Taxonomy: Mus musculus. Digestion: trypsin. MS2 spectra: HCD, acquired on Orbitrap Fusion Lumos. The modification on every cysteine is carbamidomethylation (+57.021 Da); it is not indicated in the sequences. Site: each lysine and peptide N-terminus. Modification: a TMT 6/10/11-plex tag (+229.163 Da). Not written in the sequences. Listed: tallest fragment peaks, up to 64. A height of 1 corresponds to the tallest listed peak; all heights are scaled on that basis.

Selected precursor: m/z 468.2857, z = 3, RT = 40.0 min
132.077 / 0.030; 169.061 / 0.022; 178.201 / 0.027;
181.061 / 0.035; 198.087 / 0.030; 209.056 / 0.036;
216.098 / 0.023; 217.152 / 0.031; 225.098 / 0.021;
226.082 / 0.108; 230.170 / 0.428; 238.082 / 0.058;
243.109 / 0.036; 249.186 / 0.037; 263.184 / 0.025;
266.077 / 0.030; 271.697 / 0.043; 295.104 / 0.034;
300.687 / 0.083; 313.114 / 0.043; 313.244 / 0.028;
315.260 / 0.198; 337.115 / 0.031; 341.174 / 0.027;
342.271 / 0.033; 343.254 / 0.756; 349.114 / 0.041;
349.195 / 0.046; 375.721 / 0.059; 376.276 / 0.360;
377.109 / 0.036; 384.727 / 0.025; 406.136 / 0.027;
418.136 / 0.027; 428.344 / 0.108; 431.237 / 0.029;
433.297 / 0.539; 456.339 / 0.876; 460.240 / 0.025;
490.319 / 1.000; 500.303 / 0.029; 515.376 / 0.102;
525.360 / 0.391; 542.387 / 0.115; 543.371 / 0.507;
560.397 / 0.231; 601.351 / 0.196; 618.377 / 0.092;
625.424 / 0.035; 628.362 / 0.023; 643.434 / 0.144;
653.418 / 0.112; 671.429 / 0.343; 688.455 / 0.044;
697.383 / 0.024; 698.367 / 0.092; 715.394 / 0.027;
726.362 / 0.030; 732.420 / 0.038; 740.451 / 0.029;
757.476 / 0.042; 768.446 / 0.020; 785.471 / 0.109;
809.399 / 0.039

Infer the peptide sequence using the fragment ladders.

Given a precursor m/z of 468.2857 and a charge of 3+, the neutral mass equals 1401.835 Da.

y ions, from the C-terminus, starting at water plus a proton (19.018):
y1 376.276: +357.258 = K(+229.16)
y2 433.297: +57.021 = G
y3 490.319: +57.022 = G
y4 618.377: +128.058 = Q
y5 732.420: +114.043 = N
Final y -> MH+: 670.42 = an unresolved gap

b series, read from the N-terminus, starting from a proton (1.007):
b1 343.254: +342.247 = L/I with the terminal +229.16
b2 456.339: +113.085 = L/I
b3 543.371: +87.032 = S
b4 671.429: +128.058 = Q
b5 785.471: +114.042 = N

The peptide in the match is LLSQNQGGK, at 1401.835 Da by calculation. The masses do not tell L from I, so that choice is not read from the ladders.

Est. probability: 99%
Peak identities: 376.276 y1+ | 433.297 y2+ | 217.152 y2++ | 490.319 y3+ | 618.377 y4+ | 732.420 y5+ | 343.254 b1+ | 456.339 b2+ | 543.371 b3+ | 671.429 b4+ | 785.471 b5+ | 601.351 y4-NH3+ | 715.394 y5-NH3+ | 525.360 b3-H2O+ | 653.418 b4-H2O+ | 768.446 b5-NH3+ | 315.260 a1+ | 428.344 a2+ | 515.376 a3+ | 643.434 a4+ | 757.476 a5+ | 198.087 int. SQ-H2O | 216.098 int. SQ | 243.109 int. QN | 230.170 intact tag